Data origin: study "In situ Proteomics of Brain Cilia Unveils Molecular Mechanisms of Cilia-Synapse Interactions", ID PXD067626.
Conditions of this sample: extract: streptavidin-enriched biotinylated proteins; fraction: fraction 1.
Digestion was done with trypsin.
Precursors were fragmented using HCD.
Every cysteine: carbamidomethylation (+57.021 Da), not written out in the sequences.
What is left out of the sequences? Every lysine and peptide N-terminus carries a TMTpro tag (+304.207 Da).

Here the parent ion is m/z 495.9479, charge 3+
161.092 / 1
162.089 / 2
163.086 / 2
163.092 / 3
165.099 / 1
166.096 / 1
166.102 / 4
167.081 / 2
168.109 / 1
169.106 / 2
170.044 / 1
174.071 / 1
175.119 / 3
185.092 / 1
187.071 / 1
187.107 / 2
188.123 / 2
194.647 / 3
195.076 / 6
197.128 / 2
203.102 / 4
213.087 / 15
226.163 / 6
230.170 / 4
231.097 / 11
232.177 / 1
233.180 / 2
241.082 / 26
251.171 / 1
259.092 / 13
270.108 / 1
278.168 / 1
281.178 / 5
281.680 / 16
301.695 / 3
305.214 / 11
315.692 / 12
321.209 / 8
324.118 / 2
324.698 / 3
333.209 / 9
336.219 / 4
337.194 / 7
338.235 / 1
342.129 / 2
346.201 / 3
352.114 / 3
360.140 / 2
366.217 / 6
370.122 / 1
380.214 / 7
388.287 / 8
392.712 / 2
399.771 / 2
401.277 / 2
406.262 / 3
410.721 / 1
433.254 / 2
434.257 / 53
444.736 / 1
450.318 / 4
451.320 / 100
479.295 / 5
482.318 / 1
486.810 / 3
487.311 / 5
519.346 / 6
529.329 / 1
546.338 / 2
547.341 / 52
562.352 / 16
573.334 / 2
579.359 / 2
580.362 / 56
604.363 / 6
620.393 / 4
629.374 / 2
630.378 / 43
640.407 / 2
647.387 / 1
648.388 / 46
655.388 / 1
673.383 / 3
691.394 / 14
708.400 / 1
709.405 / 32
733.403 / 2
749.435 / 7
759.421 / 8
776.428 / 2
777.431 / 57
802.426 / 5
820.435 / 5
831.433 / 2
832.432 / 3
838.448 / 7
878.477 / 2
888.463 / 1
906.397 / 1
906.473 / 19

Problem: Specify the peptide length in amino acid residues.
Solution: 7 residues in total.

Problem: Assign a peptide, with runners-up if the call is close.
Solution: ELTEEEK
Reliability: 0.99

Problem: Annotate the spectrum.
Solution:
203.102  internal-TE-CO
213.087  internal-TE-H2O
226.163  y1(2+)
231.097  internal-TE
241.082  internal-EE-H2O
259.092  internal-EE
281.680  y2-H2O(2+)
305.214  tag ion
342.129  internal-TEE-H2O
346.201  y3-H2O(2+)
360.140  internal-TEE
406.262  a1
410.721  y4-H2O(2+)
434.257  b1
451.320  y1
519.346  a2
529.329  b2-H2O
547.341  b2
562.352  y2-H2O
580.362  y2
620.393  a3
630.378  b3-H2O
648.388  b3
691.394  y3-H2O
709.405  y3
749.435  a4
759.421  b4-H2O
777.431  b4
820.435  y4-H2O
838.448  y4
878.477  a5
888.463  b5-H2O
906.473  b5

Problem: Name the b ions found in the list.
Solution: b1, b2, b3, b4 and b5.